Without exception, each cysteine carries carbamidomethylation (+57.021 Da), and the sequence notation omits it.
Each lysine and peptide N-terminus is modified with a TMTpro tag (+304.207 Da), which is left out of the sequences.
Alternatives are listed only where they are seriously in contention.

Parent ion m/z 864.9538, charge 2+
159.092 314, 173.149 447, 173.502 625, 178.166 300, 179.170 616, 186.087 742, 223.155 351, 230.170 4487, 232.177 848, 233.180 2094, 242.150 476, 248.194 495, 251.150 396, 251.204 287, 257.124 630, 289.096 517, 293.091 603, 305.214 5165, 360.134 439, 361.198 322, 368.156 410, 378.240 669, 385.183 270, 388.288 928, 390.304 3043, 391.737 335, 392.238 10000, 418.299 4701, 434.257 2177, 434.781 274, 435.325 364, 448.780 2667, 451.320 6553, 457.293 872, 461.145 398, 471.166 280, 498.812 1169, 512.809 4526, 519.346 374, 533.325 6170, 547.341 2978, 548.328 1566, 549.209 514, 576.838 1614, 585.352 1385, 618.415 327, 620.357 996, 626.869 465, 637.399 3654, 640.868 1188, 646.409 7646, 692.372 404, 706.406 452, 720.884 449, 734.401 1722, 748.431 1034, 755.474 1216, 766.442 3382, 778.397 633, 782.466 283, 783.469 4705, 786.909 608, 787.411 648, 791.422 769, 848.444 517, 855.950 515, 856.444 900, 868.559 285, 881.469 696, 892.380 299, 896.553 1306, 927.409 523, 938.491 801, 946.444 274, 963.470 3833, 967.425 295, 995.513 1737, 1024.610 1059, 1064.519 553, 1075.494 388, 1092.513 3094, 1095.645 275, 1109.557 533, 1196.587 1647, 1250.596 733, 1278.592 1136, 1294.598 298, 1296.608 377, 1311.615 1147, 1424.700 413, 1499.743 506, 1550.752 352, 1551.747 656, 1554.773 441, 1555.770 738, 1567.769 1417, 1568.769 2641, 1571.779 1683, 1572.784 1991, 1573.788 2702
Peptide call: IDSNGGDEWK, probability 99%
Modifications: only the fixed ones; Molecular formula: C63[13C]14H119N15[15N]4O25; Error: -2.6 ppm; Bond coverage: 9 of 9; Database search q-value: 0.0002; From protein: F-box only protein 6 (Fbxo6, Q923V4); Position in protein: 94-103; Measured neutral mass: 1727.893 Da; Stretches of unproven order: none
Peak assignments: 451.320 (y1); 637.399 (y2); 766.442 (y3); 881.469 (y4); 938.491 (y5); 995.513 (y6); 1109.557 (y7); 1196.587 (y8); 1311.615 (y9); 418.299 (b1); 533.325 (b2); 620.357 (b3); 734.401 (b4); 791.422 (b5); 848.444 (b6); 963.470 (b7); 1092.513 (b8); 1278.592 (b9); 748.431 (y3-H2O); 1294.598 (y9-NH3); 946.444 (b7-NH3); 1075.494 (b8-NH3); 390.304 (a1); 706.406 (a4); 1064.519 (a8); 1250.596 (a9); 855.950 (precursor-H2O++); 856.444 (precursor-NH3++); 159.092 (immonium W); 305.214 (tag ion)

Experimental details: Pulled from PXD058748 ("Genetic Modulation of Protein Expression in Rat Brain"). The material is from Rattus norvegicus. Sample conditions: material: whole brain. Digestion: trypsin. Fragmentation: HCD; instrument: Orbitrap Fusion.